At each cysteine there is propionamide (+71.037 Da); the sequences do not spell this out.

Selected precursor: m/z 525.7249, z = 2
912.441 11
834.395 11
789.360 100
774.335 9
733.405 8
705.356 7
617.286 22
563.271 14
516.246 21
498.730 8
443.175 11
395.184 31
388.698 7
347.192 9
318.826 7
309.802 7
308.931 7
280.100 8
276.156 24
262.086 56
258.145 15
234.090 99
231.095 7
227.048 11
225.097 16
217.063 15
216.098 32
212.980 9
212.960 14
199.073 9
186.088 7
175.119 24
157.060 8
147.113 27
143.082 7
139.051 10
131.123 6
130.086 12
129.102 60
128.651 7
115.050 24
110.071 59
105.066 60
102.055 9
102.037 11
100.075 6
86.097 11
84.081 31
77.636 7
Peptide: SCPETDAEK
Conf.: near certain
Formula: C41H67N11O19S | Share of listed intensity explained: 50% | Protein's organism: Bos taurus | Stretches of unproven order: S1-C2, P3-E4, T5-D6
Fragment annotation:
* 789.360 = y7
* 234.090 = a2
* 129.102 = y1-H2O
* 262.086 = b2
* 84.081 = K-NH3 immonium
* 395.184 = y7^2
* 147.113 = y1
* 276.156 = y2
* 258.145 = y2-H2O
* 563.271 = y5
* 130.086 = y1-NH3
* 443.175 = internal-PETD
* 102.055 = E immonium
* 347.192 = y3

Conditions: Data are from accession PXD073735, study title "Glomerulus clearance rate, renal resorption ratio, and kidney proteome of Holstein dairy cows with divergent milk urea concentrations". Species of origin: Bos taurus. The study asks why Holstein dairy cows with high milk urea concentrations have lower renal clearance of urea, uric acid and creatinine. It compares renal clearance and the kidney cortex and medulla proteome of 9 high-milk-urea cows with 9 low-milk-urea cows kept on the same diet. Conditions of this sample: strain: German Holstein; material: kidney cortex and medulla; medium: total mixed ration, 15% crude protein. The enzyme used for digestion was trypsin. Analysis was carried out on Q Exactive HF.